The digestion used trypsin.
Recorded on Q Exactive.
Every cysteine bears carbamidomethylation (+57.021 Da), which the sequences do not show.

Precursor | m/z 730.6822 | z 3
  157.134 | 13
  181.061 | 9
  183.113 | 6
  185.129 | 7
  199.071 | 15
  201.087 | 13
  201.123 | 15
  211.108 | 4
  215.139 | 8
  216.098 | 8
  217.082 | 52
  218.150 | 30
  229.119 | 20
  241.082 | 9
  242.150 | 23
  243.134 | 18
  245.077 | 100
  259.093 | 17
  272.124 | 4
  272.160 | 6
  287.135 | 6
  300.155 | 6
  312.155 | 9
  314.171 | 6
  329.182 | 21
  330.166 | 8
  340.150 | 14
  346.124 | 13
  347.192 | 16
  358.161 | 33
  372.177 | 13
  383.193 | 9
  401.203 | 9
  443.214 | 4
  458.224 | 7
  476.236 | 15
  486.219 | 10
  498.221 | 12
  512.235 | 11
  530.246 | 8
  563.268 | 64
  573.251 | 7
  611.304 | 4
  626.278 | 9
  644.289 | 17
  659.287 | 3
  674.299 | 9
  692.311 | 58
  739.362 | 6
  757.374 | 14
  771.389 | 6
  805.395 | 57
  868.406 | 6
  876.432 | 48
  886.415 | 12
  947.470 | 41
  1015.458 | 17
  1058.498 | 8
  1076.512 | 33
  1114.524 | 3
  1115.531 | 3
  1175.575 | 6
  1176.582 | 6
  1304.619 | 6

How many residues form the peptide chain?
Length: 20 residues.

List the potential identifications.
DELQSALEEVEAALESEEAK, 99%

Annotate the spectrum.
{"157.134": "AL-CO internal", "185.129": "AL internal", "201.087": "EA internal", "201.123": "y2-NH3", "211.108": "EV-H2O internal", "215.139": "EL-CO internal", "216.098": "QS internal", "217.082": "a2", "218.150": "y2", "229.119": "EV internal", "241.082": "EE-H2O internal", "242.150": "LQ internal", "243.134": "EL internal", "245.077": "b2", "259.093": "EE internal", "272.124": "EAA internal", "272.160": "SAL internal", "287.135": "QSA internal", "300.155": "VEA internal", "314.171": "ALE internal", "329.182": "y3-H2O", "330.166": "a3", "340.150": "b3-H2O", "346.124": "ESE internal", "347.192": "y3", "358.161": "b3", "372.177": "LEE internal", "401.203": "SALE internal", "443.214": "ALEE internal", "458.224": "y4-H2O", "476.236": "y4", "486.219": "b4", "530.246": "y10-NH3++", "563.268": "y5", "573.251": "b5", "626.278": "b6-H2O", "644.289": "b6", "674.299": "y6-H2O", "692.311": "y6", "739.362": "b7-H2O", "757.374": "b7", "805.395": "y7", "868.406": "b8-H2O", "876.432": "y8", "886.415": "b8", "947.470": "y9", "1015.458": "b9", "1058.498": "y10-H2O", "1076.512": "y10", "1114.524": "b10", "1115.531": "b10 iso1", "1175.575": "y11", "1176.582": "y11 iso1", "1304.619": "y12"}